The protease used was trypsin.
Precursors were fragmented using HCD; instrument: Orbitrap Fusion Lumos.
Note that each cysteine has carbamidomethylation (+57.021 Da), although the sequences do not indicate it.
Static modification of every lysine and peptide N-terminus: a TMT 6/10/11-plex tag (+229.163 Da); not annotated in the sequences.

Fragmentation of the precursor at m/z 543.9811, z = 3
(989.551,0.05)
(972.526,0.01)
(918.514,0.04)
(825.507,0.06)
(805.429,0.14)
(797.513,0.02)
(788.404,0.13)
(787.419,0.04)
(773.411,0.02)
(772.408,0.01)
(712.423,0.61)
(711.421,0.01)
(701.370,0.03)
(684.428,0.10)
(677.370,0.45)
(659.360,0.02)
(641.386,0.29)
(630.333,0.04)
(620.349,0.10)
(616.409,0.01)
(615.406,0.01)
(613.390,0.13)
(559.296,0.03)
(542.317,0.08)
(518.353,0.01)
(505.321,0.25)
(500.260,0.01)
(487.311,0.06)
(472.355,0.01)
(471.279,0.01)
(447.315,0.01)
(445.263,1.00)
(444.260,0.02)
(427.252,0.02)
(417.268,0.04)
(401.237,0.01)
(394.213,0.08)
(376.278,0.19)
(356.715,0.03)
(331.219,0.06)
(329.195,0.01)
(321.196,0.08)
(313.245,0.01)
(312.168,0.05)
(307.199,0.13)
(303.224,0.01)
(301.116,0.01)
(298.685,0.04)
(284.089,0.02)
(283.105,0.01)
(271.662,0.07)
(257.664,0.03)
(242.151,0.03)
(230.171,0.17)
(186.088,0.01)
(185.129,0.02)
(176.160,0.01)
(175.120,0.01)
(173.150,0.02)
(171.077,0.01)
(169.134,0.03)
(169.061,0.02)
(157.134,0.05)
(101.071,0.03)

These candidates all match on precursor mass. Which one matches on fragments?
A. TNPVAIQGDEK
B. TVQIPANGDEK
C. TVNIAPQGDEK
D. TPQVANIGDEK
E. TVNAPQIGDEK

Option: A; peptide: TNPVAIQGDEK. Count the b and y ions that match: 13 for A, 5 for B, 7 for C, 5 for D and 7 for E.

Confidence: 0.99
Labelled peaks: 101.071 [Q immonium]; 157.134 [internal-AI-CO]; 185.129 [internal-AI]; 186.088 [internal-QG]; 230.171 [cleaved tag]; 242.151 [internal-IQ]; 301.116 [internal-QGD]; 303.224 [a1]; 331.219 [b1]; 376.278 [y1]; 394.213 [y5-H2O^2]; 417.268 [a2]; 427.252 [b2-H2O]; 445.263 [b2]; 487.311 [y2-H2O]; 505.321 [y2]; 542.317 [b3]; 613.390 [a4]; 620.349 [y3]; 641.386 [b4]; 659.360 [y4-H2O]; 677.370 [y4]; 684.428 [a5]; 712.423 [b5]; 787.419 [y5-H2O]; 788.404 [y5-NH3]; 797.513 [a6]; 805.429 [y5]; 825.507 [b6]; 918.514 [y6]; 972.526 [y7-NH3]; 989.551 [y7]